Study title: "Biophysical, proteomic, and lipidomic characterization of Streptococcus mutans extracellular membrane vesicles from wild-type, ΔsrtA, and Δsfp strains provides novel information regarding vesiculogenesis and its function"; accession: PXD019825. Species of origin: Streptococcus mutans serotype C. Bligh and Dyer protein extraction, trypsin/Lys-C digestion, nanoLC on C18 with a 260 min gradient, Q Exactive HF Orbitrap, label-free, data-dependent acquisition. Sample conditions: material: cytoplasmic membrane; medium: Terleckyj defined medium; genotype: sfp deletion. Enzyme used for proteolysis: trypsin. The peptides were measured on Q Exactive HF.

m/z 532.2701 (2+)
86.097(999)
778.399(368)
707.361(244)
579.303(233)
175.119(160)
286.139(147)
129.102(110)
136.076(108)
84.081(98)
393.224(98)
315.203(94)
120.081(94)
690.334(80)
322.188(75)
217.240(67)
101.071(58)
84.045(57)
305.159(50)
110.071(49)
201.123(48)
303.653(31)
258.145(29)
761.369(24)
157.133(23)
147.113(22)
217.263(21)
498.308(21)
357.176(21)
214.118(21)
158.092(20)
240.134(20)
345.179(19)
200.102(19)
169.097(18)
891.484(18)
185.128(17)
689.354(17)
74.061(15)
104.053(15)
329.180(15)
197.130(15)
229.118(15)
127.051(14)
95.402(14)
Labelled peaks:
Q-NH3 immonium 84.045
L/I immonium 86.097
Q immonium 101.071
F immonium 120.081
internal IA-CO 157.133
y1-NH3 158.092
y1 175.119
internal IA 185.128
internal AQ 200.102
internal DI-CO 201.123
internal DI 229.118
a3 258.145
b3 286.139
y2-NH3 305.159
y2 322.188
a4 329.180
b4 357.176
y3 393.224
y4 579.303
y5-NH3 690.334
y5 707.361
y6-NH3 761.369
y6 778.399
y7 891.484
Match: GDIAQWAFR [very high]
Modified residues: none
Monoisotopic mass: 1062.5247 Da
Cleavages seen: 7 of 8
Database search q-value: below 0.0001
Measured neutral mass: 1062.526 Da